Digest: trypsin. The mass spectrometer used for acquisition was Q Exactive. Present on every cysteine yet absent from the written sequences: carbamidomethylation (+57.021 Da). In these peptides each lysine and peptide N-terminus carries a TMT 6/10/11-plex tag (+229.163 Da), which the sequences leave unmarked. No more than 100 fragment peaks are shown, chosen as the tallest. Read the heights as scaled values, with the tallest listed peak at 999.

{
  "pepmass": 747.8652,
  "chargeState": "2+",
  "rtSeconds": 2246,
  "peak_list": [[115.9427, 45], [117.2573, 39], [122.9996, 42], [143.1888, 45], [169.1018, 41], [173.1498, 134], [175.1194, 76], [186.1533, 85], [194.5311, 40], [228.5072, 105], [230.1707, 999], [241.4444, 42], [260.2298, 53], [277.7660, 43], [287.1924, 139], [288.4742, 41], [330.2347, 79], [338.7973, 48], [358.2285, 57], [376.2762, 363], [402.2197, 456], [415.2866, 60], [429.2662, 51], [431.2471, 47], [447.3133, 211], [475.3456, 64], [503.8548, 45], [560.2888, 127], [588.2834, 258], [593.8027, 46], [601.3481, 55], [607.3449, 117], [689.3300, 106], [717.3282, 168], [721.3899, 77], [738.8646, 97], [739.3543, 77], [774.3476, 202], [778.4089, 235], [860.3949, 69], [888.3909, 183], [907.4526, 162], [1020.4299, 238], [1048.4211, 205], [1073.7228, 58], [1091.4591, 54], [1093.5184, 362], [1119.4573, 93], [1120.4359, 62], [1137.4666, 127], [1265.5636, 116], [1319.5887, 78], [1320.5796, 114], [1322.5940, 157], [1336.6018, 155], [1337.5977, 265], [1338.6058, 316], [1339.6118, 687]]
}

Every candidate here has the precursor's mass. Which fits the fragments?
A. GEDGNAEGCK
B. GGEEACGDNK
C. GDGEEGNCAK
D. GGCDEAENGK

Answer: C
b and y ions matched: 5 for A, 3 for B, 15 for C and 3 for D.

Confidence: very strong, 99%
Marked peaks: y_1 at 376.2762; y_2 at 447.3133; y_3 at 607.3449; y_4 at 721.3899; y_5 at 778.4089; y_6 at 907.4526; y_8 at 1093.5184; b_1 at 287.1924; b_2 at 402.2197; b_4 at 588.2834; b_5 at 717.3282; b_6 at 774.3476; b_7 at 888.3909; b_8 at 1048.4211; b_9 at 1119.4573; a_3 at 431.2471; a_4 at 560.2888; a_5 at 689.3300; a_7 at 860.3949; a_8 at 1020.4299; a_9 at 1091.4591; parent-H2O(2+) at 738.8646; parent-NH3(2+) at 739.3543; cleaved tag at 230.1707